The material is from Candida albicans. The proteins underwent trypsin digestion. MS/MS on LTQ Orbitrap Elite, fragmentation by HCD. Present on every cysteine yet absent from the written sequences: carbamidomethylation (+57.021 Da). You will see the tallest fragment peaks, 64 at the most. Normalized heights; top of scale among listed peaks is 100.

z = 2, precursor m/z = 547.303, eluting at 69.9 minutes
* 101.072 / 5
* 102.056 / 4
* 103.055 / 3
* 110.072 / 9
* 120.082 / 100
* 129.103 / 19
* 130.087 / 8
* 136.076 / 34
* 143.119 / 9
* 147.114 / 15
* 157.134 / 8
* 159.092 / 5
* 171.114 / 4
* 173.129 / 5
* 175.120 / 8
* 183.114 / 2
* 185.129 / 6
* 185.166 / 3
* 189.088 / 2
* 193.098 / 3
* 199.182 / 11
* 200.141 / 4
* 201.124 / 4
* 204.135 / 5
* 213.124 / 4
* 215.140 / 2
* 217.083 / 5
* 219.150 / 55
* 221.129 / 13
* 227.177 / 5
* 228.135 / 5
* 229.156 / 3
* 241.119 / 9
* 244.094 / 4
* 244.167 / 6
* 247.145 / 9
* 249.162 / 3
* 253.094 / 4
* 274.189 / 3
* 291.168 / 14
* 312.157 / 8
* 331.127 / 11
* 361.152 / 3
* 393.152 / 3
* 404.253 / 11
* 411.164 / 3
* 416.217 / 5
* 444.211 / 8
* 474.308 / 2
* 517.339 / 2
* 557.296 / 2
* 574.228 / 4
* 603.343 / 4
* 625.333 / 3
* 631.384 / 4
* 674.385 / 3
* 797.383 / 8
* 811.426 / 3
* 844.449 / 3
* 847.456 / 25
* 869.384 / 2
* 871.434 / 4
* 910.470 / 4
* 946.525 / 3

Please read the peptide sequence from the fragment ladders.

Precursor: m/z 547.303; charge: 2+; neutral mass: 1092.591 Da.

y ladder from the C-terminus, baseline water + proton = 19.018:
y1 147.114: +128.096 = K
y2 204.135: +57.021 = G
y3 291.168: +87.033 = S
y4 404.253: +113.085 = L/I
y5 517.339: +113.086 = L/I
y6 631.384: +114.045 = N
y8 847.456: +216.072 = possibly D + T, or E + S
y9 946.525: +99.069 = V
Last y ion to MH+: 147.07 = F

Putting the steps together: FV[gap 216.072]NLLSGK. This is not a full sequence. L stands for leucine or isoleucine, which have the same mass.

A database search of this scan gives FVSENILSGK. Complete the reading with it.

SE weighs 216.075, for the gap of 216.072.
Its calculated mass is 1092.582 Da, and the precursor gives 1092.591.

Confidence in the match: 99%
Assignments:
y1 147.11
y2 204.14
y3 291.17
y4 404.25
y5 517.34
y6 631.38
y8 847.46
y9 946.53
b2 247.15
y1-H2O 129.10
y1-NH3 130.09
a2 219.15
internal LS-CO 173.13
internal LS-H2O 183.11
internal SE-CO 189.09
internal IL-CO 199.18
internal NI-CO 200.14
internal LS 201.12
internal SE 217.08
internal IL 227.18
internal NI 228.14
internal EN 244.09
internal SEN 331.13
internal SENI 444.21
imm E 102.06
imm F 120.08